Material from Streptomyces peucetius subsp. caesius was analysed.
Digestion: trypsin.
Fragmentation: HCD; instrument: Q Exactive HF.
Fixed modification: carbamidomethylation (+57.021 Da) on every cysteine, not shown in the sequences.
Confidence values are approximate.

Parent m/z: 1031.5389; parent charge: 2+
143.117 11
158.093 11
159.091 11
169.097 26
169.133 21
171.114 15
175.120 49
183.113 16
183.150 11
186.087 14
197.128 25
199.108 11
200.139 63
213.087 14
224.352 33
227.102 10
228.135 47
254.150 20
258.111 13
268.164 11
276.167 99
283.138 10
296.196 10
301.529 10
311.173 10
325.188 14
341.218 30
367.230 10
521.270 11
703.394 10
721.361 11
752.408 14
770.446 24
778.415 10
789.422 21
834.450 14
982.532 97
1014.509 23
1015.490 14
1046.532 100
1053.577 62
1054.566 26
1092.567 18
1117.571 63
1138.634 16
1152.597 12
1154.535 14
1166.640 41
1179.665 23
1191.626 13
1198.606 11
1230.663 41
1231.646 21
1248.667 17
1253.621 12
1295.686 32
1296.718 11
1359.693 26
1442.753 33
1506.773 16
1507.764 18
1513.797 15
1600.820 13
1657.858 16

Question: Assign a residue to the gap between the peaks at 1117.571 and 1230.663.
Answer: It works out to 113.092, which fits leucine or isoleucine (L/I) (residue mass 113.084).

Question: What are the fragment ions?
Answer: y1-NH3 (158.093), y1 (175.120), a2 (200.139), b2 (228.135), b3 (341.218), y6 (721.361), y7 (834.450), y9-CH4SO (982.532), y9 (1046.532), y10-CH4SO (1053.577), y10 (1117.571), y11 (1230.663), y12 (1359.693), b14 (1442.753), y13 (1506.773), y13+i (1507.764), y14-CH4SO (1513.797), y16-CH4SO (1657.858)

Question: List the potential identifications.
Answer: NLLGSAFELAPDLTM(ox)QAVR
Confidence: 0.99
Lower-ranked matches: -